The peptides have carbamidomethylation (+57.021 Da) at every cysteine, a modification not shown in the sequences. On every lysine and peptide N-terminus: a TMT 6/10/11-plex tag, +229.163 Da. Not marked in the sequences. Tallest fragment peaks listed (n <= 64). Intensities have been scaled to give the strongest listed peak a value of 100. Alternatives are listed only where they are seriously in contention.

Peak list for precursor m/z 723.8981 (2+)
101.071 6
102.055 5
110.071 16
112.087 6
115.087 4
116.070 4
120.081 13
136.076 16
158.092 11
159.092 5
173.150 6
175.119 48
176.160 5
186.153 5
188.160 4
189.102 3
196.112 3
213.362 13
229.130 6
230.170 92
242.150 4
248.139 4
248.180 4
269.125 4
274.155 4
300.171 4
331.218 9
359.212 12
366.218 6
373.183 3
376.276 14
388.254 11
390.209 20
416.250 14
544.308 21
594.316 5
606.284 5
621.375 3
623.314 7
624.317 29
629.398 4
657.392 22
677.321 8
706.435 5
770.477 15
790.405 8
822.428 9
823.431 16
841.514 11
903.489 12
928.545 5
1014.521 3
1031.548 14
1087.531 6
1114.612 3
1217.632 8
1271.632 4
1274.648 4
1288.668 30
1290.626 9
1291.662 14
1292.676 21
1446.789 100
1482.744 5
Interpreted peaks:
175.12,y1
390.21,y4
606.28,y6
677.32,y7
790.41,y8
903.49,y9
1031.55,y10
416.25,b1
544.31,b2
657.39,b3
770.48,b4
841.51,b5
928.55,b6
1114.61,b8
158.09,y1-NH3
229.13,y2-NH3
373.18,y4-NH3
1014.52,y10-NH3
388.25,a1
629.40,a3
1446.79,p
101.07,immonium Q
102.06,immonium E
112.09,immonium R-NH3
159.09,immonium W
230.17,whole tag
Interpretation: WQLLASEGSAR
Match probability: 0.99
Competing matches: -
PTMs: only the fixed ones
Monoisotopic mass: 1445.7830 Da
Backbone bonds with an ion: 9 of 10
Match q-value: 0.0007
Source protein: Cytochrome P450 4F3 (CYP4F3, Q08477)
Residues: 178-188

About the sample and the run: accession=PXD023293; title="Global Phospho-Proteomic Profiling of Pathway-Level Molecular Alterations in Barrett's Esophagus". The specimen is from Homo sapiens. The sample: material: esophageal biopsy; multiplexed: Barrett's esophagus, paired adjacent normal and non-Barrett's control biopsies. The peptides result from digestion with trypsin. Instrument of acquisition: Q Exactive HF-X. Fragments with a clear isotope pattern were recalculated as singly charged ions.